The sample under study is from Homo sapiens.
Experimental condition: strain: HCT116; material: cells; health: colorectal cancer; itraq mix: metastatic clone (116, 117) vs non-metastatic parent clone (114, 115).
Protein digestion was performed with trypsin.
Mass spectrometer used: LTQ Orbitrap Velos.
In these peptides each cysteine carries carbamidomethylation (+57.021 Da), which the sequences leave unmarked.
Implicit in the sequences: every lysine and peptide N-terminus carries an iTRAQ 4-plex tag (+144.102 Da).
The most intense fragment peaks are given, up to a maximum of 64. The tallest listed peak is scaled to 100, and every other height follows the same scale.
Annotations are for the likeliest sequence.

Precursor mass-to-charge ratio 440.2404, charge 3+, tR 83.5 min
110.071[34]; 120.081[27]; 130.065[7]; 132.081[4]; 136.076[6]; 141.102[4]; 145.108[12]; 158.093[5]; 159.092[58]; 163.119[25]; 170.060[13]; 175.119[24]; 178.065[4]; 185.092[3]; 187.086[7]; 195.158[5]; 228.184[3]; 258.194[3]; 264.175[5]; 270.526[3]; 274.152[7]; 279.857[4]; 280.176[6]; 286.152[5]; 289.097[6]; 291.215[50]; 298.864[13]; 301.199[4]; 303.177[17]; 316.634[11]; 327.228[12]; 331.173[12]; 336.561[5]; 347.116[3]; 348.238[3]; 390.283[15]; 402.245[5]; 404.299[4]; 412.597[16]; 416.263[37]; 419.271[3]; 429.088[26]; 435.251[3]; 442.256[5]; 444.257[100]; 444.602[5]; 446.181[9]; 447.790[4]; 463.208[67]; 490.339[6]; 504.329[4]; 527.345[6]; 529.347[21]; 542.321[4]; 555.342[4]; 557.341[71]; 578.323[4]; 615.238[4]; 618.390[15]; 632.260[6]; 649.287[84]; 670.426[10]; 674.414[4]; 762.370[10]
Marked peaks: 175.119 y1+ +R; 303.177 y2+ +Q; 463.208 y3+ +C; 649.287 y4+ +W; 762.370 y5+ +L; 274.152 b1+ +E; 331.173 b2+ +G; 444.257 b3+ +L; 557.341 b4+ +L; 670.426 b5+ +L; 158.093 y1-NH3+; 286.152 y2-NH3+; 446.181 y3-NH3+; 632.260 y4-NH3+; 316.634 y4-NH3++; 416.263 a3+; 529.347 a4+; 289.097 int. CQ; 347.116 int. WC; 159.092 Imm-W; 145.108 intact tag
Best match: EGLLLWCQR, very strong, 99%
Formula: C56[13C]3H95N16[15N]O15S; Theoretical neutral mass: 1317.6985 Da; Precursor mass error: +0.6 ppm; Bonds covered: 8 of 8; Order not shown by the fragments: none